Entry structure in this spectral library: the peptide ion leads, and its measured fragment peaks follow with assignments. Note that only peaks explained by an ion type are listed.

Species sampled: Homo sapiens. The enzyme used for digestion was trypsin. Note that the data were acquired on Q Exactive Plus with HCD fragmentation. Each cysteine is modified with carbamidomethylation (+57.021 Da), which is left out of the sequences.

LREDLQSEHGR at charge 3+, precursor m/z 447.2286
514.26=999 "b4"
585.27=538 "y5"
369.20=423 "y3"
175.12=349 "y1"
627.35=345 "b5"
110.07=311 "H immonium"
232.14=235 "y2"
101.07=232 "Q immonium"
102.06=216 "E immonium"
185.10=193 "y3^2"
498.24=159 "y4"
696.30=145 "y6-NH3"
755.40=111 "b6"
253.17=89 "b2-NH3"
293.14=80 "y5^2"
257.63=77 "b4^2"
112.09=77 "R-NH3 immonium"
348.66=77 "y6-NH3^2"
441.89=62 "prec-NH3^3+i"
158.09=58 "y1-NH3"
441.55=55 "prec-NH3^3"
240.62=52 "y4-H2O^2"
713.33=49 "y6"
480.23=49 "y4-H2O"
567.26=48 "y5-H2O"
842.43=43 "b7"
824.42=43 "b7-H2O"
270.19=42 "b2"
How sure: 0.99

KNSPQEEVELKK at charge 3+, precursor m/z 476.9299
129.10=999 "y1-H2O"
102.06=324 "E immonium"
147.11=275 "y1"
130.09=191 "y1-NH3"
616.40=99 "y5"
517.33=87 "y4"
275.21=87 "y2"
388.29=73 "y3"
226.12=65 "b2-NH3"
101.07=61 "Q immonium"
745.45=59 "y6"
330.18=57 "b3"
555.29=55 "b5"
874.49=52 "y7"
427.23=52 "b4"
How sure: 0.99

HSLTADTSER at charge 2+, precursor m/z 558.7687
110.07=999 "H immonium"
979.47=438 "y9"
225.10=347 "b2"
892.44=324 "y8"
492.24=257 "y4"
779.35=222 "y7"
175.12=203 "y1"
549.76=171 "prec-H2O^2"
678.30=83 "y6"
197.10=78 "a2"
607.27=58 "y5"
961.46=44 "y9-H2O"
338.18=37 "b3"
304.16=34 "y2"
158.09=32 "y1-NH3"
207.09=31 "b2-H2O"
112.09=24 "R-NH3 immonium"
874.42=23 "y8-H2O"
102.06=23 "E immonium"
421.22=22 "b4-H2O"
217.08=21 "internal DT"
320.17=20 "b3-H2O"
625.30=19 "b6"
374.17=15 "y3-NH3"
590.24=15 "y5-NH3"
173.09=15 "internal TA"
How sure: 0.99

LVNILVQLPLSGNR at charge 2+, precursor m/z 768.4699
327.20=999 "b3"
643.35=896 "y6"
983.56=877 "y9"
884.49=799 "y8"
1096.65=719 "y10"
440.29=417 "b4"
228.13=383 "internal NI"
756.43=380 "y7"
200.14=359 "internal NI-CO"
185.16=348 "a2"
213.16=337 "b2"
341.22=336 "internal NIL"
175.12=313 "y1"
412.29=227 "a4"
199.18=178 "internal IL-CO"
227.18=155 "internal IL"
1209.73=139 "y11"
867.47=139 "y8-NH3"
1323.77=135 "y12"
454.30=133 "internal ILVQ"
201.12=126 "internal LS"
553.37=125 "b5"
101.07=122 "Q immonium"
626.32=117 "y6-NH3"
183.11=117 "internal LS-H2O"
214.12=108 "internal VN"
173.13=101 "internal LS-CO"
433.21=94 "y4"
242.15=63 "internal QL"
536.35=58 "b5-NH3"
How sure: 0.99

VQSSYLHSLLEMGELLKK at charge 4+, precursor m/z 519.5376
129.10=999 "y1-H2O"
110.07=986 "H immonium"
136.08=969 "Y immonium"
687.44=627 "y6"
104.05=485 "M immonium"
147.11=428 "y1"
228.13=424 "b2"
818.48=416 "y7"
102.06=389 "E immonium"
275.21=322 "y2"
300.15=298 "internal GEL"
947.52=255 "y8"
130.09=251 "y1-NH3"
211.11=214 "b2-NH3"
501.38=205 "y4"
388.29=199 "y3"
101.07=152 "Q immonium"
413.24=119 "internal GELL"
929.51=119 "y8-H2O"
690.39=116 "y12-H2O^2"
1060.60=113 "y9"
How sure: 0.99